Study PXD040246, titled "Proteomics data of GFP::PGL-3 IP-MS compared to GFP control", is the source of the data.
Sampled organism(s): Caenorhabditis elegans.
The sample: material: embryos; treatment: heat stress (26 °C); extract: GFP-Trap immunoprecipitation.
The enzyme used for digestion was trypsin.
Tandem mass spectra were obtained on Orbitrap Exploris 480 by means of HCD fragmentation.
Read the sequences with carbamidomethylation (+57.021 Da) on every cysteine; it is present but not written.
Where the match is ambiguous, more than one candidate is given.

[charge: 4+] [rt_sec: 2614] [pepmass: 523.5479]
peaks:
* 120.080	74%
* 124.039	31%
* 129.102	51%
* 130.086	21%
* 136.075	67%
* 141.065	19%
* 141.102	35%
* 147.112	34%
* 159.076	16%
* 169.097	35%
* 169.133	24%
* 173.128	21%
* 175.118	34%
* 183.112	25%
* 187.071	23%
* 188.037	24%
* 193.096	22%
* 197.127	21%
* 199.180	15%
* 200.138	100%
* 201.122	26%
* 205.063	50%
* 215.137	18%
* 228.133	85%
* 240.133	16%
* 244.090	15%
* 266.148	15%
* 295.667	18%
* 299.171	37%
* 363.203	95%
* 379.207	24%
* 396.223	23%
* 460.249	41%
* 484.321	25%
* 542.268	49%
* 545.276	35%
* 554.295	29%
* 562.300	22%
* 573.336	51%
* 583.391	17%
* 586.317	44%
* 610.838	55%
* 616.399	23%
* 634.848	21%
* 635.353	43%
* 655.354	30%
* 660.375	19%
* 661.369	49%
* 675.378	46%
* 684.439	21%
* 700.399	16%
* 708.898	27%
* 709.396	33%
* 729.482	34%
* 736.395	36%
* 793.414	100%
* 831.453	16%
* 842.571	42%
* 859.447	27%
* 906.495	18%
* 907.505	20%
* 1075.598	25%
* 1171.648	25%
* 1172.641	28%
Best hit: KAFTNLPVIGDNHTVPIVR
Match probability: 99%
Alternative assignments: nothing close
Formula: C95H155N27O26
Monoisotopic mass: 2090.1637 Da
Precursor error: -0.6 ppm
Intensity explained: 24%
Bonds covered: 10 of 18
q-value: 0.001
Protein: BUB1 N-terminal domain-containing protein (san-1, O02053)
Organism: Caenorhabditis elegans
Annotation:
m/z 120.080: imm F
m/z 175.118: y(1)
m/z 183.112: b(2)-NH3
m/z 200.138: b(2)
m/z 484.321: y(4)
m/z 554.295: y(10)^2
m/z 562.300: b(5)
m/z 583.391: y(5)
m/z 610.838: y(11)^2
m/z 660.375: y(12)^2
m/z 675.378: b(6)
m/z 684.439: y(6)
m/z 708.898: y(13)^2
m/z 709.396: y(13)^2 iso1